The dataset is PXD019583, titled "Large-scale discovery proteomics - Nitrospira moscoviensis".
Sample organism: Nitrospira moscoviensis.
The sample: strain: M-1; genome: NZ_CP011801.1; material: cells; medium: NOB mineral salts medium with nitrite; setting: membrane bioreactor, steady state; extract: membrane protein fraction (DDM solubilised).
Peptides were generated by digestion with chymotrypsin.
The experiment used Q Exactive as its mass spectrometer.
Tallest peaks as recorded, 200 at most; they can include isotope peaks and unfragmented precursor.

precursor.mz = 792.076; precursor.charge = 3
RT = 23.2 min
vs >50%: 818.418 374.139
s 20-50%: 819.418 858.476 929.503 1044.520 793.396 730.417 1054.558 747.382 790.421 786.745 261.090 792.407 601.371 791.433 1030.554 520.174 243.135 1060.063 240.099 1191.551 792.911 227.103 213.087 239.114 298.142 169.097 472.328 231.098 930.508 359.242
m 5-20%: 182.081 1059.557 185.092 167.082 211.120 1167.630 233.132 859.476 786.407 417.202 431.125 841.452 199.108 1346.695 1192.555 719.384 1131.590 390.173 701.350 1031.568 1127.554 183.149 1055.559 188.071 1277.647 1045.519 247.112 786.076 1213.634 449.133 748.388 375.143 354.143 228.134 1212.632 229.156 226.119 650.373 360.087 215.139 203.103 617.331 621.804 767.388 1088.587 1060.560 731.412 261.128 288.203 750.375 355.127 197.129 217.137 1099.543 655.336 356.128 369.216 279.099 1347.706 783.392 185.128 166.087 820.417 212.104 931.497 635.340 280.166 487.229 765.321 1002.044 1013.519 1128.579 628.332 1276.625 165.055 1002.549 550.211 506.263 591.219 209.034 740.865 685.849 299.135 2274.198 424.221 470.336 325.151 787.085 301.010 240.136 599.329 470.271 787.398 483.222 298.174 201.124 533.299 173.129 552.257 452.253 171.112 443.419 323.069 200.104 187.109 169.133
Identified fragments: {"239.114": "b2-18", "240.099": "b2-17", "288.203": "y2", "354.143": "b3-18", "355.127": "b3-17", "359.242": "y3", "470.271": "internal-EIAR", "472.328": "y4", "483.222": "b4-17", "506.263": "b8-17^2", "601.371": "y5", "730.417": "y6", "750.375": "b14-17^2", "767.388": "b6-17", "786.076": "p-18^3", "786.407": "p-18^3 iso1", "786.745": "p-18^3 iso2", "787.085": "p-18^3 iso3", "787.398": "y15-17^2", "841.452": "y7-17", "858.476": "y7", "859.476": "y7 iso1", "929.503": "y8", "930.508": "y8 iso1", "1002.044": "y18^2", "1002.549": "y18^2 iso1", "1013.519": "y9-17", "1030.554": "y9", "1059.557": "y19^2", "1060.063": "y19^2 iso1", "1060.560": "y19^2 iso2", "1131.590": "y10", "1346.695": "y13", "1347.706": "y13 iso1"}
Match: QQDKQRLMGGTTTAQEEIARL
Assignment confidence: 0.99
Other possibilities: none close
Modifications: none
Monoisotopic mass: 2373.2071 Da
Bonds covered: 12 of 20
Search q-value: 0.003
Protein: OmpA-like domain-containing protein (NITMOv2_2507, A0A0K2GD97)
Protein's organism: Nitrospira moscoviensis